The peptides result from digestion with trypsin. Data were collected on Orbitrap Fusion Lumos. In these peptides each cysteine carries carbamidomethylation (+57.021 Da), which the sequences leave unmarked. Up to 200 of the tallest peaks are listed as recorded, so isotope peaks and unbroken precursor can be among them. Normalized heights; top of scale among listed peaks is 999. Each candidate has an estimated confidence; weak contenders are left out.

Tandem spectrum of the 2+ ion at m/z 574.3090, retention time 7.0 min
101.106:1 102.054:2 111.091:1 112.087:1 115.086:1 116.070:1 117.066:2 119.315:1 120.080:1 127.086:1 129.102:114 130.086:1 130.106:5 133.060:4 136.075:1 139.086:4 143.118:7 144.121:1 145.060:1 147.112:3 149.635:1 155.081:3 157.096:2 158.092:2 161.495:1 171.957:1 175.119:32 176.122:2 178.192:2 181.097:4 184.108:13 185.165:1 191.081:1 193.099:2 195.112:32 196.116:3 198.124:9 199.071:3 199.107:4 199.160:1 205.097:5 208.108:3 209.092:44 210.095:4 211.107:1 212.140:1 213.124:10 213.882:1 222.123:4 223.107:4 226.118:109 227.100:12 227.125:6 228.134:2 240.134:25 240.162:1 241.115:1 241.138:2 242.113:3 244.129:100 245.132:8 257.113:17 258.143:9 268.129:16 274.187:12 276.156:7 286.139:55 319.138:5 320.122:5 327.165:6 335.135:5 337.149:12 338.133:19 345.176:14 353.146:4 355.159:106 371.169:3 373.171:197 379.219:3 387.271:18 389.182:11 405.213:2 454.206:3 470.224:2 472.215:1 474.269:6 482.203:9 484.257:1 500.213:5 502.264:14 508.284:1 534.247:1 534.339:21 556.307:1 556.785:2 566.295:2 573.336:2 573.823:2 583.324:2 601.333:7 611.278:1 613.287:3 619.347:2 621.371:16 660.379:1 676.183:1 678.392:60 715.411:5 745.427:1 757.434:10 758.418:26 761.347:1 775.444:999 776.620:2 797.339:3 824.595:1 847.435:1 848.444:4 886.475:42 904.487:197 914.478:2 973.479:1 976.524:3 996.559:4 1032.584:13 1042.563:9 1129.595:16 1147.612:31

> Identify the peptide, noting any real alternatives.
* DKEPGSFIVR	near certain

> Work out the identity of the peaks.
m/z 101.106: Imm-K
m/z 102.054: Imm-E
m/z 112.087: Imm-R-17
m/z 117.066: GS-28 internal
m/z 120.080: Imm-F
m/z 127.086: PG-28 internal
m/z 145.060: GS internal
m/z 155.081: PG internal
m/z 158.092: y1-17
m/z 175.119: y1
m/z 176.122: y1 isotope
m/z 226.118: b2-18
m/z 227.100: b2-17
m/z 240.134: KE-18 internal
m/z 241.138: KE-18 internal isotope
m/z 242.113: PGS internal
m/z 244.129: b2
m/z 245.132: b2 isotope
m/z 258.143: KE internal
m/z 274.187: y2
m/z 345.176: a3
m/z 355.159: b3-18
m/z 373.171: b3
m/z 379.219: y7-18^2
m/z 387.271: y3
m/z 389.182: PGSF internal
m/z 405.213: GSFI internal
m/z 470.224: b4
m/z 502.264: PGSFI internal
m/z 508.284: y9-17^2
m/z 534.339: y4
m/z 601.333: PGSFIV internal
m/z 621.371: y5
m/z 660.379: y6-18
m/z 678.392: y6
m/z 757.434: y7-18
m/z 758.418: y7-17
m/z 761.347: b7
m/z 775.444: y7
m/z 886.475: y8-18
m/z 904.487: y8
m/z 1032.584: y9
m/z 1147.612: parent